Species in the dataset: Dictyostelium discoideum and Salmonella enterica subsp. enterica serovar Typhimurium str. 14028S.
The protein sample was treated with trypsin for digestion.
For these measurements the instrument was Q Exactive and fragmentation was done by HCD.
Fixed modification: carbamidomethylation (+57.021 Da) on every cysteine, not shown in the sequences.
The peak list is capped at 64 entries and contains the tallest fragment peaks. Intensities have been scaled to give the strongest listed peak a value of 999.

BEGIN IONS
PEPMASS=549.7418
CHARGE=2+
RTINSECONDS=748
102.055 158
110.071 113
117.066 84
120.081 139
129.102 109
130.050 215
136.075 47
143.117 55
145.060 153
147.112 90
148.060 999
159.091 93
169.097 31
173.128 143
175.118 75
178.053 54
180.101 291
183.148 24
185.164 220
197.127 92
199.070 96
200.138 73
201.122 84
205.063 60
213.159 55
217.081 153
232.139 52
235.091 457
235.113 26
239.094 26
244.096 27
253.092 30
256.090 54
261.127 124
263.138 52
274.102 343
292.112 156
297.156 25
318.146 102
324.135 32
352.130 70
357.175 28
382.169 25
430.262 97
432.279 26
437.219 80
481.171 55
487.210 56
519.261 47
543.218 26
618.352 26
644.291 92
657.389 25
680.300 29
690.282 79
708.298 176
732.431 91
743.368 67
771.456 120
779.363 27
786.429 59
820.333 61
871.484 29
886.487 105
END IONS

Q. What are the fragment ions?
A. y1 = 148.060; y2 = 235.091; y3 = 292.112; b2 = 261.127; b3 = 318.146; b7 = 708.298; y1-H2O = 130.050; y2-H2O = 217.081; y3-H2O = 274.102; y6-H2O = 487.210; b2-CH4SO = 197.127; b7-H2O = 690.282; b8-CH4SO = 743.368; a7 = 680.300; internal-GS-CO = 117.066; internal-GS = 145.060; internal-M[Oxidation]G = 205.063; internal-M[Oxidation]GF = 352.130; internal-M[Oxidation]GFE = 481.171; imm(E) = 102.055; imm(F) = 120.081

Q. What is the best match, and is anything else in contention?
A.
1. LM[Oxidation]GFEGGVGSE | 99%

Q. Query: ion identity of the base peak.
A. The peak at m/z 148.060 is assigned to y1, which represents the last residue (E), charge 1+.

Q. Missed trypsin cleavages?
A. Missed cleavages: none.

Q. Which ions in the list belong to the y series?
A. y1, y2 and y3.

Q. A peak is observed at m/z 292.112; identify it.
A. m/z 292.112 = y3; the last 3 residues (GSE), charge 1+.